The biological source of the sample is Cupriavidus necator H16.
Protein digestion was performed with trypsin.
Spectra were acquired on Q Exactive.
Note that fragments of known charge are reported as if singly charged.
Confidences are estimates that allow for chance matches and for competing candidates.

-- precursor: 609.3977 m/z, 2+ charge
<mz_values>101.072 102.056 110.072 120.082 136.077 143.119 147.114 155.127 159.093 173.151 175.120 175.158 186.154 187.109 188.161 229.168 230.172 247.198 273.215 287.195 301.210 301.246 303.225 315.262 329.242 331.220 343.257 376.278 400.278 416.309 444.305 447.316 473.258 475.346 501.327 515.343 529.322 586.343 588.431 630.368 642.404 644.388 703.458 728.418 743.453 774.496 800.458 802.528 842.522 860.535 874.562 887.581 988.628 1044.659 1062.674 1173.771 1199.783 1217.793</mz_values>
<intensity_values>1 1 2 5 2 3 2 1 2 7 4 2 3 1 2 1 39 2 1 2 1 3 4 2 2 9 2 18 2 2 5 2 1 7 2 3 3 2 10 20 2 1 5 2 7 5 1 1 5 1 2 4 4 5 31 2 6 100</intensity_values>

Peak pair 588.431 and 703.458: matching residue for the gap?
Gap: 115.027 | Match: aspartate (D) | Residue mass: 115.027

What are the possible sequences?
  [TMT6plex]-TLADIVK[TMT6plex] (confidence 99%)

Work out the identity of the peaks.
230.172 (whole tag), 303.225 (a_1+), 331.220 (b_1+), 376.278 (y_1+), 416.309 (a_2+), 444.305 (b_2+), 475.346 (y_2+), 515.343 (b_3+), 588.431 (y_3+), 630.368 (b_4+), 703.458 (y_4+), 743.453 (b_5+), 774.496 (y_5+), 842.522 (b_6+), 887.581 (y_6+), 1217.793 (prec+)

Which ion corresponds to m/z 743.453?
What appears at m/z 743.453 is b_5+, namely the first 5 residues (TLADI), charge 1+.

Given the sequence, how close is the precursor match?
Calculated m/z 609.3971 implies an error of +1.0 ppm.